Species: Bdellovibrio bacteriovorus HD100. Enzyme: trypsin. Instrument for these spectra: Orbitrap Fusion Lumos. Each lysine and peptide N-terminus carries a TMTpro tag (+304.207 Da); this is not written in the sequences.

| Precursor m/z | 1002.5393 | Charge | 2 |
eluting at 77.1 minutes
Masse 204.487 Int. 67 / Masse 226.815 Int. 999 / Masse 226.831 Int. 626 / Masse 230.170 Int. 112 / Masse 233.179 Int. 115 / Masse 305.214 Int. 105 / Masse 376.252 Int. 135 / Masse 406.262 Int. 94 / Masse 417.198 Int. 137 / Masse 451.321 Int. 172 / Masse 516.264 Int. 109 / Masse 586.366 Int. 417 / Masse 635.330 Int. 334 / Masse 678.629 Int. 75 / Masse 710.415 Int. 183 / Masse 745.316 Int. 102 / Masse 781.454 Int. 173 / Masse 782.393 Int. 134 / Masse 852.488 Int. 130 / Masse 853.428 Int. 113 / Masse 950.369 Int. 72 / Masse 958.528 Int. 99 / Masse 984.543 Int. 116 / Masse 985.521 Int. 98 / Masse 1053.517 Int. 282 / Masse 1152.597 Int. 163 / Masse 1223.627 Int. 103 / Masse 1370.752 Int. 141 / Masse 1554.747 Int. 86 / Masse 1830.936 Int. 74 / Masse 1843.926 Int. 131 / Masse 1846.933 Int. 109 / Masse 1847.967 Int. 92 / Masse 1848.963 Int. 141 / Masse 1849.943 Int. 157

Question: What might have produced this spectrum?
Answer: TNDFAAEVAAQMK (very high, 99%)

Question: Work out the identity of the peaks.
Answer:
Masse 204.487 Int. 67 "none" / Masse 226.815 Int. 999 "none" / Masse 226.831 Int. 626 "none" / Masse 230.170 Int. 112 "none" / Masse 233.179 Int. 115 "none" / Masse 305.214 Int. 105 "whole tag" / Masse 376.252 Int. 135 "none" / Masse 406.262 Int. 94 "b1" / Masse 417.198 Int. 137 "none" / Masse 451.321 Int. 172 "y1" / Masse 516.264 Int. 109 "none" / Masse 586.366 Int. 417 "none" / Masse 635.330 Int. 334 "b3" / Masse 678.629 Int. 75 "none" / Masse 710.415 Int. 183 "y3" / Masse 745.316 Int. 102 "none" / Masse 781.454 Int. 173 "y4" / Masse 782.393 Int. 134 "b4" / Masse 852.488 Int. 130 "y5" / Masse 853.428 Int. 113 "b5" / Masse 950.369 Int. 72 "none" / Masse 958.528 Int. 99 "none" / Masse 984.543 Int. 116 "none" / Masse 985.521 Int. 98 "none" / Masse 1053.517 Int. 282 "b7" / Masse 1152.597 Int. 163 "b8" / Masse 1223.627 Int. 103 "b9" / Masse 1370.752 Int. 141 "none" / Masse 1554.747 Int. 86 "none" / Masse 1830.936 Int. 74 "none" / Masse 1843.926 Int. 131 "none" / Masse 1846.933 Int. 109 "none" / Masse 1847.967 Int. 92 "none" / Masse 1848.963 Int. 141 "none" / Masse 1849.943 Int. 157 "none"

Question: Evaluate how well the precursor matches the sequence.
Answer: Calculated m/z 1002.5394 implies an error of -0.1 ppm.

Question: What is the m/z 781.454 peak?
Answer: m/z: 781.454 | Ion: y4 | Description: the last 4 residues (AQMK), charge 1+

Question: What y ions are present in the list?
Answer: y1, y3, y4 and y5.